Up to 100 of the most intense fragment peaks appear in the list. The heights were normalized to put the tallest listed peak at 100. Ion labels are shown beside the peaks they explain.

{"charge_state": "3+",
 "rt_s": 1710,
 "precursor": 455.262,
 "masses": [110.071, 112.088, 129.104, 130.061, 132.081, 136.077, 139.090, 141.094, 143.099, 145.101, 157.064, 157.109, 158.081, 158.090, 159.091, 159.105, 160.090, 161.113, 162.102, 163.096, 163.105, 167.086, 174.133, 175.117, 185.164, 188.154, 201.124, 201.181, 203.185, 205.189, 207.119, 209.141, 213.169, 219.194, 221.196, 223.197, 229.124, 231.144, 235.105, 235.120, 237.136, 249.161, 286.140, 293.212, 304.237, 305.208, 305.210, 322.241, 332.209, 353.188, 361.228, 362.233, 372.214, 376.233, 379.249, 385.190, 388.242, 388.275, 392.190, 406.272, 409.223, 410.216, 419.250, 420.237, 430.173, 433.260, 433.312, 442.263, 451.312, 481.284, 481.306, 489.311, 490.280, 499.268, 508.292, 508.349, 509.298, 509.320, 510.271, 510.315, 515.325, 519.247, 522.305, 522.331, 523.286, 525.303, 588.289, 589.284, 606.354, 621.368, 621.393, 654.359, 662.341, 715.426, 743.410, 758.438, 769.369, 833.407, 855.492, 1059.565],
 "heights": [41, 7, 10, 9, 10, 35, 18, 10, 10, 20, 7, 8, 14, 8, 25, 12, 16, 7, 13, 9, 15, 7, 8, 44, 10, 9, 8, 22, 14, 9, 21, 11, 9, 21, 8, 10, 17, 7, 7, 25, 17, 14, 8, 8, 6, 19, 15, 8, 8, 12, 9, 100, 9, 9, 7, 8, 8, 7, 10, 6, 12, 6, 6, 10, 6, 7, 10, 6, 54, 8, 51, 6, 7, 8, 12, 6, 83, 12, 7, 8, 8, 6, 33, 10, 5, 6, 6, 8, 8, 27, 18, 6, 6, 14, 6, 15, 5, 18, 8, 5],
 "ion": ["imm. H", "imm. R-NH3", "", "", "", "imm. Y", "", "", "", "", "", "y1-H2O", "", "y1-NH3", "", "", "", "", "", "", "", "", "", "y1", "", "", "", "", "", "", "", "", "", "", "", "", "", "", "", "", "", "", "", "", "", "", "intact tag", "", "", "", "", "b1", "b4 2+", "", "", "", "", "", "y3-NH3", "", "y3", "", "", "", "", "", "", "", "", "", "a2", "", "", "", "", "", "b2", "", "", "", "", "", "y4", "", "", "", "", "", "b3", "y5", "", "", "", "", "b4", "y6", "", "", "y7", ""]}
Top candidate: (+304.21)-GFPHVIYAR, 99%
PTMs: an iTRAQ 8-plex tag on the N-terminus | Monoisotopic mass: 1362.7715 Da | Share of listed intensity explained: 37% | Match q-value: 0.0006 | Protein match: Mothers against decapentaplegic homolog (SMAD4, A0ABI7XEG7) | Location: 89-97 | Species: Felis catus | Neutral mass: 1362.764 Da | Order not shown by the fragments: Y7-A8

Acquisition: Sample: Felis catus. Sample conditions: time: 7 days post-infection. Protein digestion was performed with trypsin. The experiment used TripleTOF 5600 as its mass spectrometer.